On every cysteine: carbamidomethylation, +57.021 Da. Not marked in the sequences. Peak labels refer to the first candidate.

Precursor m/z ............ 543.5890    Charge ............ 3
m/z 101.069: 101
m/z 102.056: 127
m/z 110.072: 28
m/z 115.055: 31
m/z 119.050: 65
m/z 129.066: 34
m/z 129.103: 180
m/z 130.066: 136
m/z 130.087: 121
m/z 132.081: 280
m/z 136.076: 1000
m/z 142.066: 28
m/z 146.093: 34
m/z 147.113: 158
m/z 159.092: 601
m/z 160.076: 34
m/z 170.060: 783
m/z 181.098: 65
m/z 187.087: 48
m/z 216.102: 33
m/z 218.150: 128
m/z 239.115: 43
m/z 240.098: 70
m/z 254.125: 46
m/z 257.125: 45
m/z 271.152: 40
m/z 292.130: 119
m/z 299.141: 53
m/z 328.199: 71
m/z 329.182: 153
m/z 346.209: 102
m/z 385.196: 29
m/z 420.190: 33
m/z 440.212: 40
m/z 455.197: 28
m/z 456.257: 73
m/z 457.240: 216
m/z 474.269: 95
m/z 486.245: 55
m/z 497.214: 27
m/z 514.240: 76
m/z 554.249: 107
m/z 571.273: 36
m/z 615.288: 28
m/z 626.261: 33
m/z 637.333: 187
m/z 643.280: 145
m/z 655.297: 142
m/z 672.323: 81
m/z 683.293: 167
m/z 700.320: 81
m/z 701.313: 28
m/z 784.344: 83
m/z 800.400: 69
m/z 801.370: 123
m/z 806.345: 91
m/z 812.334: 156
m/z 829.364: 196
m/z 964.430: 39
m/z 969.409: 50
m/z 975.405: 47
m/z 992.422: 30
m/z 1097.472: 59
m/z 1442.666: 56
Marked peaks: 147.113 = y1+, 218.150 = y2+, 346.209 = y3+, 474.269 = y4+, 637.333 = y5+, 800.400 = y6+, 1442.666 = y11+, 571.273 = b4+, 700.320 = b5+, 829.364 = b6+, 992.422 = b7+, 129.103 = y1-H2O+, 130.087 = y1-NH3+, 328.199 = y3-H2O+, 329.182 = y3-NH3+, 456.257 = y4-H2O+, 457.240 = y4-NH3+, 440.212 = b3-NH3+, 554.249 = b4-NH3+, 683.293 = b5-NH3+, 812.334 = b6-NH3+, 975.405 = b7-NH3+, 672.323 = a5+, 801.370 = a6+, 964.430 = a7+, 257.125 = int. QQ, 271.152 = int. NR, 292.130 = int. YQ, 385.196 = int. NRN, 420.190 = int. YQQ, 455.197 = int. YYQ, 514.240 = int. NRNE, 102.056 = immonium E, 136.076 = immonium Y, 159.092 = immonium W
ID: WNRNEEYYQQAK (prob. 0.99)
Theoretical neutral mass: 1627.7379 Da | Precursor error: +4.4 ppm | Backbone bonds with an ion: 9 of 11 | Protein: Gfo/Idh/MocA family oxidoreductase (FUT82_08630, A0A0B7GSE8) | Order not fixed by the main ion series: N2-N4

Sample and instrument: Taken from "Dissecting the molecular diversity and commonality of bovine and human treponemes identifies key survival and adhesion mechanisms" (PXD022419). Experimental condition: material: cell pellet. Proteins were subjected to digestion with trypsin. Measurements were performed with Q Exactive as the instrument.